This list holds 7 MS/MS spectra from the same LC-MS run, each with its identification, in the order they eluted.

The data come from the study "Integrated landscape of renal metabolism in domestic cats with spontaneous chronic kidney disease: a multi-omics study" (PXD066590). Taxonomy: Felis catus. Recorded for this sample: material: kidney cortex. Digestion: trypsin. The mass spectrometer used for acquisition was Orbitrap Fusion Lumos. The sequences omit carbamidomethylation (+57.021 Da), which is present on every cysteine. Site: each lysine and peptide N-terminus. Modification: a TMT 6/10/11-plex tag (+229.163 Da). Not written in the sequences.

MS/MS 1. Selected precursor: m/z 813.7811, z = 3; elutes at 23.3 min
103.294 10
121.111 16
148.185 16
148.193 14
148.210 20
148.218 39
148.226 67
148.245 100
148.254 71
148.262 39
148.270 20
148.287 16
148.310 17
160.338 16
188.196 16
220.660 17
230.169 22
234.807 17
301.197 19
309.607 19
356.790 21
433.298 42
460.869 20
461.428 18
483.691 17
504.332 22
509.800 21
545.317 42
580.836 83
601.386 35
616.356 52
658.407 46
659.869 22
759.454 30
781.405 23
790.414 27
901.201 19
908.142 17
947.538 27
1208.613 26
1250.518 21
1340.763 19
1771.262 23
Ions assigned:
y2 +GK: 433.298
y3 +A: 504.332
y4 +P: 601.386
y4++: 301.197
y5 +G: 658.407
y6 +T: 759.454
y8 +ST: 947.538
y11 +SSS: 1208.613
b6++: 509.800
b7++ +A: 545.317
b8++ +A: 580.836
b9++ +A: 616.356
b10++ +S: 659.869
b13++ +SSS: 790.414
b13-H2O++: 781.405
whole tag: 230.169
Putative peptide: KEGTGSAAASSSSTTGPAGK (0.99)
PTMs: only the fixed ones
Formula: C93[13C]12H178N25[15N]3O37
Explained intensity: 43%

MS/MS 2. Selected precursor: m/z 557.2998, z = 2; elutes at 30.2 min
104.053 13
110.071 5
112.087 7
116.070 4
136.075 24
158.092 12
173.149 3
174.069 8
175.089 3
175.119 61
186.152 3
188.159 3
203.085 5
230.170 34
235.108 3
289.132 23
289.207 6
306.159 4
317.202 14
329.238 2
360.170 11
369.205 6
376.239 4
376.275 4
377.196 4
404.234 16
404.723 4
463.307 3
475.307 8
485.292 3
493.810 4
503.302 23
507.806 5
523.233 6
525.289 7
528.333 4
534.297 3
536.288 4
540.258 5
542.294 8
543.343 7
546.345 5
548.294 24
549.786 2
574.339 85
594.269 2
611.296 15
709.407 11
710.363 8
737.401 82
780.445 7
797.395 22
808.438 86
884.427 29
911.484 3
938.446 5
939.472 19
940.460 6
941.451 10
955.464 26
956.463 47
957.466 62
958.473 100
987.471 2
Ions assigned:
y1 +R: 175.119
y2 +M: 306.159
y3 +A: 377.196
y4 +Y: 540.258
y5 +A: 611.296
y6 +V: 710.363
y7 +S: 797.395
b1 +S: 317.202
b2 +S: 404.234
b3 +V: 503.302
b4 +A: 574.339
b5 +Y: 737.401
b6 +A: 808.438
b7 +M: 939.472
y1-NH3: 158.092
y2-NH3: 289.132
y3-NH3: 360.170
y4-NH3: 523.233
y5-NH3: 594.269
b3-H2O: 485.292
a1: 289.207
a2: 376.239
a3: 475.307
a4: 546.345
a5: 709.407
a6: 780.445
a7: 911.484
p-H2O++: 548.294
int. AM-CO: 175.089
int. AM: 203.085
int. AY: 235.108
M immonium: 104.053
R-NH3 immonium: 112.087
Y immonium: 136.075
whole tag: 230.170
Putative peptide: SSVAYAMR (0.99)
PTMs: only the fixed ones
Formula: C45[13C]4H81N12[15N]O14S
Explained intensity: 64%

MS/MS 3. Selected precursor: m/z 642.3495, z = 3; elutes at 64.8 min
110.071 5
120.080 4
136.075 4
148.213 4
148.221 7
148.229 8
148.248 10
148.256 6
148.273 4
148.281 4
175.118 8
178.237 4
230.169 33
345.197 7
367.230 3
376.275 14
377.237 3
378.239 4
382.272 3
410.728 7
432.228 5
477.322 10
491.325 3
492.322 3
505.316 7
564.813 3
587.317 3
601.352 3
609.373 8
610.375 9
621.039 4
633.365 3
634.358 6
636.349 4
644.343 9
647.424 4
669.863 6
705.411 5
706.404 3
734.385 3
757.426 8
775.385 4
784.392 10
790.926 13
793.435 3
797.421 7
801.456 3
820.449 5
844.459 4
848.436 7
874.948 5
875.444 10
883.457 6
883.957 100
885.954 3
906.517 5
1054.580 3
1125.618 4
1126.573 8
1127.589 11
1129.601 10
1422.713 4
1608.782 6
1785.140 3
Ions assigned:
y1 +K: 376.275
y2 +E: 505.316
y3 +E: 634.358
y4 +Y: 797.421
y9++: 669.863
y10++ +E: 734.385
y11++ +L: 790.926
b1 +D: 345.197
b3 +LE: 587.317
b4 +G: 644.343
b5 +L: 757.426
b6 +S: 844.459
b8++ +QR: 564.813
b11++ +YEE: 775.385
p-H2O+++: 636.349
Y immonium: 136.075
whole tag: 230.169
Putative peptide: DLEGLSQRYEEK (0.99)
PTMs: only the fixed ones
Formula: C78[13C]8H139N19[15N]2O28
Explained intensity: 28%

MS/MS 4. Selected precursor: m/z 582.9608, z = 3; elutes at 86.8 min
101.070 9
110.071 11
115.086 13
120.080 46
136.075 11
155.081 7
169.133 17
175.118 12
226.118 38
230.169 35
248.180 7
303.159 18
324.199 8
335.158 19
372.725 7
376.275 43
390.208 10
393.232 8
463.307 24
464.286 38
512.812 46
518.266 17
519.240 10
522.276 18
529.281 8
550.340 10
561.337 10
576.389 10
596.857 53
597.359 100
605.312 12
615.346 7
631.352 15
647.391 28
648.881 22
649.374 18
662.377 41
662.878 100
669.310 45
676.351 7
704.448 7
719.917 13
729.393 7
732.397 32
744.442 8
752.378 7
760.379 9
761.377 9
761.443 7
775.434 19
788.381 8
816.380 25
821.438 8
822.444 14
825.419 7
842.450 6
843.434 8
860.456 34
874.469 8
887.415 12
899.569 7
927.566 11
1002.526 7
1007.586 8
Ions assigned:
y1 +R: 175.118
y3 +QS: 390.208
y4 +Q: 518.266
y5 +L: 631.352
y6 +T: 732.397
y7 +Q: 860.456
b1 +Y: 393.232
b2 +E: 522.276
b3 +M[+15.9949]: 669.310
b4 +F: 816.380
b5 +A: 887.415
y7-H2O: 842.450
y7-NH3: 843.434
b3-CH4SO: 605.312
b4-CH4SO: 752.378
a4: 788.381
Q immonium: 101.070
F immonium: 120.080
Y immonium: 136.075
whole tag: 230.169
Putative peptide: YEM[+15.9949]FAQTLQQSR (0.99)
PTMs: oxidation on M3
Formula: C73[13C]4H120N19[15N]O24S
Explained intensity: 30%
Looks chimeric with: EWQSLAGPPSSK, 3+, precursor 582.33. Ions: y1 376.275, y2 463.307, y3 550.340, y4 647.391, y5 744.442, b4 760.379

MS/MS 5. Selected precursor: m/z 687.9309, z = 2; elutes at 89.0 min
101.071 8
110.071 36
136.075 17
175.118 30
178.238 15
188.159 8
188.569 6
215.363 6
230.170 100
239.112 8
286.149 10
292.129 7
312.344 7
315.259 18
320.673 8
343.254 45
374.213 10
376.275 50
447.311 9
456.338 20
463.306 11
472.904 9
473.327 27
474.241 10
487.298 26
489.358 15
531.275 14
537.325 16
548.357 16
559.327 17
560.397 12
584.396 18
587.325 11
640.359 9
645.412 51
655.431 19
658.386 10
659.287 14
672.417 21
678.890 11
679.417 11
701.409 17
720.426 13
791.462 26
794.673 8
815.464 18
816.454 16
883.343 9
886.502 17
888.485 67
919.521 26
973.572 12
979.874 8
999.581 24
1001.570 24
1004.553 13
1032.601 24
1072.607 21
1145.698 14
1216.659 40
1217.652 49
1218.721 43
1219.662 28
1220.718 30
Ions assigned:
y1 +K: 376.275
y2 +L: 489.358
y3 +A: 560.397
y4 +C: 720.426
y5 +A: 791.462
y6 +Q: 919.521
y7 +I: 1032.601
b1 +L: 343.254
b2 +I: 456.338
b3 +Q: 584.396
b4 +A: 655.431
b5 +C: 815.464
b6 +A: 886.502
b7 +L: 999.581
a1: 315.259
p-NH3++: 679.417
Q immonium: 101.071
whole tag: 230.170
Putative peptide: LIQACALK (0.99)
PTMs: only the fixed ones
Formula: C56[13C]8H113N13[15N]2O15S
Explained intensity: 35%

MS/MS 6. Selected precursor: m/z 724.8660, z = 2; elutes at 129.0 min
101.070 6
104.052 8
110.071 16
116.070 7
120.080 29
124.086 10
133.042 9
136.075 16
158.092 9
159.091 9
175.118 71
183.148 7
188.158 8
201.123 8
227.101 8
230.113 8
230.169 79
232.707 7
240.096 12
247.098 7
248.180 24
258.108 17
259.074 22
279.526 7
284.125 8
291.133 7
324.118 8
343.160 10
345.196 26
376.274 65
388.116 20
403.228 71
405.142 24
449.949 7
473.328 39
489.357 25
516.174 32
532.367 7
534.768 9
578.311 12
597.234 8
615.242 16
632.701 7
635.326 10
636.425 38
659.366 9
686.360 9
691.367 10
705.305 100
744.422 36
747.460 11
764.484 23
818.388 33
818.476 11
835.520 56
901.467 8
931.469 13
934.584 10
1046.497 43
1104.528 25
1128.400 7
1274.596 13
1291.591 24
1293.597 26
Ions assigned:
y1 +R: 175.118
y3 +LD: 403.228
y6 +ILD: 744.422
y9 +MND: 1104.528
b1 +D: 345.196
b4 +MND: 705.305
b5 +I: 818.388
b6 +L: 931.469
b7 +D: 1046.497
b9 +LD: 1274.596
y1-NH3: 158.092
int. NDI: 343.160
M immonium: 104.052
whole tag: 230.169
Putative peptide: DMNDILDLDR (0.99)
PTMs: only the fixed ones
Formula: C57[13C]4H102N15[15N]O22S
Explained intensity: 41%

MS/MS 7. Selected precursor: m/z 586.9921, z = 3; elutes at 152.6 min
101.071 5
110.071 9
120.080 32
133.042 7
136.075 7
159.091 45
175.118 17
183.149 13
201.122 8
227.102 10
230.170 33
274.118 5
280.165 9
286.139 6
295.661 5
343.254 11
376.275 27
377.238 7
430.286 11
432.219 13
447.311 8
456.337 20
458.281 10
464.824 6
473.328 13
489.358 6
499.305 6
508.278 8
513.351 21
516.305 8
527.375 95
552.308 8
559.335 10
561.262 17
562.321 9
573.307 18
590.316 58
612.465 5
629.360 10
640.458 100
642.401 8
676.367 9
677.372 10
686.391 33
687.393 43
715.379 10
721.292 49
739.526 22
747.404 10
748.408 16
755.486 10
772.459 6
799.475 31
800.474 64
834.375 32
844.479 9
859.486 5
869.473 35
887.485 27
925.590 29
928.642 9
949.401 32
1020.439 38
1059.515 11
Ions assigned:
y1 +R: 175.118
y3 +QE: 432.219
y4 +E: 561.262
y5 +C: 721.292
y6 +L: 834.375
y7 +D: 949.401
y8 +A: 1020.439
b1 +L: 343.254
b2 +L: 456.337
b3 +A: 527.375
b4 +I: 640.458
b5 +V: 739.526
b7 +AD: 925.590
a4: 612.465
int. VAD: 286.139
Q immonium: 101.071
C(cam) immonium: 133.042
whole tag: 230.170
Putative peptide: LLAIVADLCEQER (0.99)
PTMs: only the fixed ones
Formula: C73[13C]4H132N19[15N]O24S
Explained intensity: 42%